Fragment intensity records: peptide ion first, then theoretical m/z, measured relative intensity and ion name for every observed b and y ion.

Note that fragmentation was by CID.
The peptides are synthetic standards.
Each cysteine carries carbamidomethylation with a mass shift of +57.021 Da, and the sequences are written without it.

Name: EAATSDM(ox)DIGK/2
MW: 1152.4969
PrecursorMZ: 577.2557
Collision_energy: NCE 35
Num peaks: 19
201.087 89 b2
204.134 313 y2
272.124 164 b3
317.218 104 y3
347.657 15 y6++
373.172 75 b4
432.245 134 y4
441.697 879 y8++
460.204 30 b5
477.216 358 y9++
512.734 119 y10++
694.308 418 y6
722.266 30 b7
781.340 999 y7
837.293 60 b8
882.387 373 y8
950.377 89 b9
953.424 179 y9
1024.462 15 y10

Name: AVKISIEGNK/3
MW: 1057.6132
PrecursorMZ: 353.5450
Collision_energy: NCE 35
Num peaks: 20
131.081 10 y2++
147.113 20 y1
171.113 160 b2
206.650 50 b4++
224.114 40 y4++
250.166 20 b5++
261.156 10 y2
280.656 70 y5++
306.708 100 b6++
318.177 200 y3
371.229 120 b7++
380.714 20 y7++
412.292 20 b4
444.761 999 y8++
447.220 390 y4
456.761 10 b9++
494.295 150 y9++
499.324 120 b5
560.304 20 y5
612.408 60 b6

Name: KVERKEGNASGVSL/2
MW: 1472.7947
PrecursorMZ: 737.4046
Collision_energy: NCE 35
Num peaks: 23
357.213 20 b3
462.256 20 y5
471.262 20 b8++
506.780 60 b9++
513.314 30 b4
550.296 90 b10++
559.302 30 y11++
578.807 110 b11++
623.823 30 y12++
628.341 999 b12++
641.409 70 b5
671.857 430 b13++
673.357 180 y13++
704.357 30 y8
770.452 60 b6
827.473 30 b7
941.516 30 b8
961.495 30 y10
1012.553 90 b9
1099.585 20 b10
1117.596 50 y11
1156.607 10 b11
1246.639 20 y12

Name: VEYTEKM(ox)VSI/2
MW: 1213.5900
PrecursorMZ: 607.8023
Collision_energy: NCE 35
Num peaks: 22
219.134 290 y2
229.118 290 b2
318.202 40 y3
375.687 20 b6++
392.182 130 b3
449.205 80 b7++
465.238 40 y4
493.229 100 b4
493.747 430 y8++
498.739 200 b8++
542.255 989 b9++
558.268 50 y9++
593.333 190 y5
622.272 130 b5
722.375 180 y6
750.367 50 b6
823.423 320 y7
897.402 160 b7
986.486 629 y8
996.471 999 b8
1083.503 200 b9
1115.529 20 y9